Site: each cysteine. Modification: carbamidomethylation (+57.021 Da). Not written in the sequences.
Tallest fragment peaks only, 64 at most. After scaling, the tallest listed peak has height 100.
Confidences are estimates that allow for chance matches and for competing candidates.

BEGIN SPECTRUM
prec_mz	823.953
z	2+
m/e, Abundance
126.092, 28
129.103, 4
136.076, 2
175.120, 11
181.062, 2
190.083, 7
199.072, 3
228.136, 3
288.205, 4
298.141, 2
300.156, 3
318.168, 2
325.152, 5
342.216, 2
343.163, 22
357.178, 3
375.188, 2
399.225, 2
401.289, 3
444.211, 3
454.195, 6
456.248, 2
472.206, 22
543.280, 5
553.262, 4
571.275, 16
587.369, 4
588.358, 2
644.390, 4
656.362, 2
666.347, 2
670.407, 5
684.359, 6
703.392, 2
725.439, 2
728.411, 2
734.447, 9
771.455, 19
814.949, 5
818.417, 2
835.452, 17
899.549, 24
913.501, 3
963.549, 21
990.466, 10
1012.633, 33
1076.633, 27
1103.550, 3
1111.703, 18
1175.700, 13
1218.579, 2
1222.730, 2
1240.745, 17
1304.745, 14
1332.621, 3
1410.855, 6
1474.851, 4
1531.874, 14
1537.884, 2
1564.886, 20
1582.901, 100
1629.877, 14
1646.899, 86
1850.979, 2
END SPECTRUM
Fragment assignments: {"y1": 175.120, "y2": 288.205, "y3": 401.289, "y4": 587.369, "y6": 835.452, "y7": 963.549, "y8": 1076.633, "y9": 1175.700, "y9 2+": 588.358, "y10": 1304.745, "y5-CH4SO": 670.407, "y6-CH4SO": 771.455, "y7-CH4SO": 899.549, "y8-CH4SO": 1012.633, "y9-CH4SO": 1111.703, "y10-CH4SO": 1240.745, "parent-H2O 2+": 814.949}
Suggested sequence: [Carbamyl]-NGKEVLKTM[Oxidation]WLLR
Confidence: moderate, 70%
Could also be: NGK[Carbamyl]EVLKTM[Oxidation]WLLR [very low, 20%]
Protein: Avidin (AVD, P02701)
Organism: Gallus gallus
Measured neutral mass: 1645.891 Da

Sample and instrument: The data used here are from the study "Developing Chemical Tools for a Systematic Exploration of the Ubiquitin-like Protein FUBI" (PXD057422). Derived from Homo sapiens. enzyme=trypsin. Tandem mass spectra were obtained on Orbitrap Exploris 480. The software merged each recognised isotope cluster into one peak at charge 1.